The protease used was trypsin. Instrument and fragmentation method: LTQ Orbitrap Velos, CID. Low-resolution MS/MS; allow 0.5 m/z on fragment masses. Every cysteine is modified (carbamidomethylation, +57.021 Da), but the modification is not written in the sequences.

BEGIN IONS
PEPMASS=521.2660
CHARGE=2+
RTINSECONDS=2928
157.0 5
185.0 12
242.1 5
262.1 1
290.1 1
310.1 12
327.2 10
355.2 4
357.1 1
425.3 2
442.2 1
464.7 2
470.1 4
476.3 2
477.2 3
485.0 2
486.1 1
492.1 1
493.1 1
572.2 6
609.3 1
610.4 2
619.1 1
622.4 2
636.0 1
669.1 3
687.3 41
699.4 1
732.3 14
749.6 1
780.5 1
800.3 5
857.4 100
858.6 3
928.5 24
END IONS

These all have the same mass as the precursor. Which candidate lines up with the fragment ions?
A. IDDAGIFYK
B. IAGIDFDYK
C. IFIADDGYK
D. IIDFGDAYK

B
The matched b and y ions number 4 for A, 13 for B, 5 for C and 4 for D.

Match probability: 99%
Peak assignments:
y2	310.1
y4	572.2
y5	687.3
y6	800.3
y7	857.4
y8	928.5
y8(2+)	464.7
b2	185.0
b3	242.1
b4	355.2
b5	470.1
b7	732.3
y5-18	669.1
a2	157.0
a4	327.2
y7 isotope	858.6